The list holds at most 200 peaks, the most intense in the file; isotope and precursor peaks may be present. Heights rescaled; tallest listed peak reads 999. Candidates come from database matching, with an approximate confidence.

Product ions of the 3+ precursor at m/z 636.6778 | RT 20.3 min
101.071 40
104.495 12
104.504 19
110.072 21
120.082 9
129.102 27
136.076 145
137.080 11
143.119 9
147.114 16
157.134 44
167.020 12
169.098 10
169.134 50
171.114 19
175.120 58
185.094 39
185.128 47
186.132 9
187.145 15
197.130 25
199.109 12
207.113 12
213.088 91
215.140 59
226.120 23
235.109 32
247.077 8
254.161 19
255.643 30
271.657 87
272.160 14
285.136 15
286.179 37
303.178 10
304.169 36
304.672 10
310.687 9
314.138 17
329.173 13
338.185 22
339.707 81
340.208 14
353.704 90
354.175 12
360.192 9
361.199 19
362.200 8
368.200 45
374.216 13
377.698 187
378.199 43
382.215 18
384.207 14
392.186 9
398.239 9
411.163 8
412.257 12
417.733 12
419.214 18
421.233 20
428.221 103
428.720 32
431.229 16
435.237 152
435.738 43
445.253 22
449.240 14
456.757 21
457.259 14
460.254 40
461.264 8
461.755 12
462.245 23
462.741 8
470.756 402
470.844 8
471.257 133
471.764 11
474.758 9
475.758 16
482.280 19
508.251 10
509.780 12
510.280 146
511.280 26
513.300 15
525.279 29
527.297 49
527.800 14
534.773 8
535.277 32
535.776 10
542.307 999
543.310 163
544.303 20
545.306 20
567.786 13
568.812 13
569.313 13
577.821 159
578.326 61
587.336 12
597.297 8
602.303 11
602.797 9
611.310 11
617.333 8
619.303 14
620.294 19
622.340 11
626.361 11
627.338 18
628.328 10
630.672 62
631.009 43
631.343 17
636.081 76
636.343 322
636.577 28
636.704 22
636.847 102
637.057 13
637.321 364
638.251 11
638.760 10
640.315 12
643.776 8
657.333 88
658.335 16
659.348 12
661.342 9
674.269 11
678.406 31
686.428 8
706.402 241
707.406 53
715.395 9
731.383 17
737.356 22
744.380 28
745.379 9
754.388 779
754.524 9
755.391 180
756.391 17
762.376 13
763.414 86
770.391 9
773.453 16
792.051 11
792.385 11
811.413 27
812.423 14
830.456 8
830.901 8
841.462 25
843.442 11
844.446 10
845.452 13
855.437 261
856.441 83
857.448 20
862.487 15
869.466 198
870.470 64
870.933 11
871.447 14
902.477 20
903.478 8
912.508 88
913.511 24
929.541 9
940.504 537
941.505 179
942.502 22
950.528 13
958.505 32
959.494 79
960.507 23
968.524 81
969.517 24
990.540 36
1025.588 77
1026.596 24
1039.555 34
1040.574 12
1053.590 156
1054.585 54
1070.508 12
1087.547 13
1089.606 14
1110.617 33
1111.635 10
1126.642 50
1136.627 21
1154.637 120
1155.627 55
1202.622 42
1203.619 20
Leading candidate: RPQQPVYAITPDPAAQR
Match confidence: almost certain, 99%
Elemental formula: C84H134N26O25
Calculated mass: 1907.0013 Da
Precursor mass error: +5.4 ppm
Share of listed intensity explained: 74%
Species: Nitratidesulfovibrio vulgaris
Neutral mass: 1907.012 Da
Assigned peaks: 175.12 = y_1 +R, 303.18 = y_2 +Q, 374.22 = y_3 +A, 445.25 = y_4 +A, 542.31 = y_5 +P, 271.66 = y_5 2+, 657.33 = y_6 +D, 329.17 = y_6 2+, 754.39 = y_7 +P, 377.70 = y_7 2+, 855.44 = y_8 +T, 428.22 = y_8 2+, 968.52 = y_9 +I, 1039.56 = y_10 +A, 1202.62 = y_11 +Y, 254.16 = b_2 +RP, 510.28 = b_4 +QQ, 255.64 = b_4 2+, 304.17 = b_5 2+ +P, 706.40 = b_6 +V, 353.70 = b_6 2+, 869.47 = b_7 +Y, 435.24 = b_7 2+, 940.50 = b_8 +A, 470.76 = b_8 2+, 1053.59 = b_9 +I, 527.30 = b_9 2+, 1154.64 = b_10 +T, 577.82 = b_10 2+, 525.28 = y_5-NH3, 737.36 = y_7-NH3, 419.21 = y_8-H2O 2+, 475.76 = y_9-H2O 2+, 461.76 = b_8-H2O 2+, 462.25 = b_8-NH3 2+, 1136.63 = b_10-H2O, 568.81 = b_10-H2O 2+, 678.41 = a_6, 912.51 = a_8, 1025.59 = a_9, 1126.64 = a_10, 630.67 = p-H2O 3+, 157.13 = AI-CO internal, 169.10 = PA internal, 169.13 = PV-CO internal, 171.11 = TP-CO internal, 185.09 = PD-CO internal, 185.13 = AI internal, 187.15 = IT-CO internal, 197.13 = PV internal, 199.11 = TP internal, 207.11 = YA-CO internal, 213.09 = PD internal, 215.14 = IT internal, 226.12 = PQ internal, 235.11 = YA internal, 286.18 = AIT internal, 314.14 = TPD internal, 360.19 = PVY internal, 431.23 = PVYA internal, 449.24 = YAIT internal, 101.07 = imm Q, 136.08 = imm Y, 137.08 = imm Y iso1, 186.13 = AI internal iso1, 272.16 = y_5 2+ iso1, 304.67 = b_5 2+ iso1, 378.20 = y_7 2+ iso1, 428.72 = y_8 2+ iso1, 435.74 = b_7 2+ iso1, 471.26 = b_8 2+ iso1, 511.28 = b_4 iso1, 527.80 = b_9 2+ iso1, 543.31 = y_5 iso1, 569.31 = b_10-H2O 2+ iso1, 578.33 = b_10 2+ iso1, 631.01 = p-H2O 3+ iso1, 631.34 = p-H2O 3+ iso2, 658.34 = y_6 iso1, 707.41 = b_6 iso1, 755.39 = y_7 iso1, 756.39 = y_7 iso2, 856.44 = y_8 iso1, 857.45 = y_8 iso2, 870.47 = b_7 iso1, 913.51 = a_8 iso1, 941.51 = b_8 iso1, 942.50 = b_8 iso2, 1026.60 = a_9 iso1, 1054.59 = b_9 iso1, 1203.62 = y_11 iso1

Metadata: Species listed for the study: Nitratidesulfovibrio vulgaris str. Hildenborough and Methanococcus maripaludis S2. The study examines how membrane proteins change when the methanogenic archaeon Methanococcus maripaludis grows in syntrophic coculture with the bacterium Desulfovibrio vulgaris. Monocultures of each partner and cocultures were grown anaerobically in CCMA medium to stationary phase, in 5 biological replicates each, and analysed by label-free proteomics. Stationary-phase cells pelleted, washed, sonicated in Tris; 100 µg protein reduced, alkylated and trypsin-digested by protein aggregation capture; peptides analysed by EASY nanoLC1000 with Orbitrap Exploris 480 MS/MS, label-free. Recorded for this sample: material: whole cells; medium: CCMA medium, anaerobic, 37 °C; time: stationary phase. The digest was prepared with trypsin. MS/MS on Orbitrap Exploris 480, fragmentation by HCD.